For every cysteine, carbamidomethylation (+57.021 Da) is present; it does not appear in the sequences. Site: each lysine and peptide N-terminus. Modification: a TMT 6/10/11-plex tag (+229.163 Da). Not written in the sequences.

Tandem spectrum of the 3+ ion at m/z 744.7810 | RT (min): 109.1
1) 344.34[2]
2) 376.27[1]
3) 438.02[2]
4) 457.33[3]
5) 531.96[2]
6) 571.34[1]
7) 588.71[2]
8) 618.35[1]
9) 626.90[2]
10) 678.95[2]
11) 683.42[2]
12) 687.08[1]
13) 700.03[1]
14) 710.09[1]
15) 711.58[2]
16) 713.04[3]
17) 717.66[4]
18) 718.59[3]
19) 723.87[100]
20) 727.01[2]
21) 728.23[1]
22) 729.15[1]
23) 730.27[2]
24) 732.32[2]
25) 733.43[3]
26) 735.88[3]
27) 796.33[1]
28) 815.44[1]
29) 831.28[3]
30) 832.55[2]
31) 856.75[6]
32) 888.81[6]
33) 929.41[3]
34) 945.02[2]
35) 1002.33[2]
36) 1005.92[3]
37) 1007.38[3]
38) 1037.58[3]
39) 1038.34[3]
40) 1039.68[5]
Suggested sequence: NLPEIM[Oxidation]NITEVKK 99%
PTMs: oxidation on M6 | Formula: C91[13C]12H177N20[15N]3O28S | Monoisotopic mass: 2231.3168 Da | Precursor mass error: +2.0 ppm | Protein's organism: Homo sapiens | Residues whose order the peaks leave open: P3-V11
Peak assignments: y2 733.43, y11²⁺ 888.81, y12²⁺ 945.02, b2 457.33

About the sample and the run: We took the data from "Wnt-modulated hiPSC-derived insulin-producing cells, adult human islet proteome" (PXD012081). The sample comes from Homo sapiens. Digestion protease: trypsin. The mass spectrometer used was Orbitrap Fusion, with CID as the fragmentation method. The fragment scans are low resolution (about ±0.5 m/z).